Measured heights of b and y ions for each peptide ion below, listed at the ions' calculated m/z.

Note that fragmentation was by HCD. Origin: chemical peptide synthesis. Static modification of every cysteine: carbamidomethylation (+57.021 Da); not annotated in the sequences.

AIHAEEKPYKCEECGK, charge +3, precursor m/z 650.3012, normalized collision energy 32
147.113 169 y1
185.128 78 b2
204.134 138 y2
322.187 391 b3
364.165 219 y3
585.750 254 y9 2+
622.250 77 y5
714.318 118 y11 2+
778.840 238 y12 2+
782.281 386 y6
814.358 999 y13 2+
882.888 548 y14 2+
910.376 183 y7
1073.439 139 y8
1170.492 515 y9
1298.587 84 y10

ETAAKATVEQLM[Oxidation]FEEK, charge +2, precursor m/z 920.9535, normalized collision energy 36
147.113 482 y1
231.098 426 b2
276.155 483 y2
302.135 999 b3
373.172 221 b4
405.198 133 y3
552.266 568 y4
572.304 436 b6
635.305 551 y10 2+
673.352 187 b7
699.302 217 y5
812.386 191 y6
1069.487 145 y8

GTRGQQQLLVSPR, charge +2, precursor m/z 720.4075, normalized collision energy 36
175.119 993 y1
272.172 203 y2
359.204 999 y3
458.272 327 y4
571.356 344 y5
756.375 230 b7
812.499 355 y7
869.459 303 b8
982.543 258 b9
1081.611 744 b10
1125.637 615 y10

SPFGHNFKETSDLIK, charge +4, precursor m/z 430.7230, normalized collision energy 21
147.113 97 y1
185.092 119 b2
187.144 6 y3 2+
244.658 5 y4 2+
260.197 54 y2
263.624 50 b5 2+
288.174 5 y5 2+
320.646 8 b6 2+
332.160 15 b3
373.281 71 y3
382.517 26 b10 3+
403.219 5 y7 2+
411.528 8 b11 3+
444.570 47 y11 3+
449.870 57 b12 3+
458.227 7 b8 2+
463.577 98 y12 3+
467.266 26 y8 2+
487.565 5 b13 3+
488.308 63 y4
512.600 999 y13 3+
522.749 6 b9 2+
526.241 7 b5
540.800 36 y9 2+
544.951 803 y14 3+
573.272 14 b10 2+
575.340 42 y5
597.822 104 y10 2+
616.788 12 b11 2+
666.351 31 y11 2+
674.302 92 b12 2+
676.388 47 y6
694.862 68 y12 2+
730.844 80 b13 2+
768.396 40 y13 2+
787.386 4 b14 2+
805.430 33 y7

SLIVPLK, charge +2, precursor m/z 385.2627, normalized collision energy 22
147.113 32 y1
201.123 402 b2
260.197 11 y2
285.205 26 y5 2+
314.207 73 b3
341.747 42 y6 2+
357.250 540 y3
413.276 11 b4
456.318 281 y4
510.329 2 b5
569.402 999 y5
682.486 19 y6

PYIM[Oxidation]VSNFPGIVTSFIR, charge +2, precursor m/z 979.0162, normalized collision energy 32
175.119 93 y1
261.123 733 b2
288.203 28 y2
374.207 294 b3
435.271 29 y3
521.243 442 b4
522.303 37 y4
620.311 136 b5
623.351 117 y5
707.343 53 b6
722.420 126 y6
821.386 50 b7
835.504 25 y7
848.958 13 y15 2+
892.525 73 y8
968.455 54 b8
989.578 999 y9
1136.646 220 y10
1250.689 178 y11
1337.721 537 y12
1436.790 227 y13
1583.825 50 y14
1696.909 15 y15

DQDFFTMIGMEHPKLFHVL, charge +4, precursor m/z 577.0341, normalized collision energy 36
132.102 86 y1
231.170 114 y2
244.093 206 b2
359.120 329 b3
368.229 113 y3
427.268 30 y7 2+
436.569 23 y11 3+
474.264 26 y12 3+
495.798 98 y8 2+
506.188 171 b4
515.298 48 y4
560.319 52 y9 2+
625.839 84 y10 2+
628.382 21 y5
653.257 76 b5
654.350 999 y11 2+
710.892 455 y12 2+
754.304 127 b6
756.477 20 y6
776.412 114 y13 2+
826.936 51 y14 2+
853.529 198 y7
885.345 45 b7
990.588 27 y8
1119.631 12 y9

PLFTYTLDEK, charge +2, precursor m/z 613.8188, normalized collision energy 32
147.113 400 y1
211.144 669 b2
276.155 146 y2
358.213 227 b3
391.182 114 y3
565.292 101 y9 2+
605.314 424 y5
768.377 222 y6
869.425 385 y7
951.482 155 b8
1016.494 999 y8
1129.578 299 y9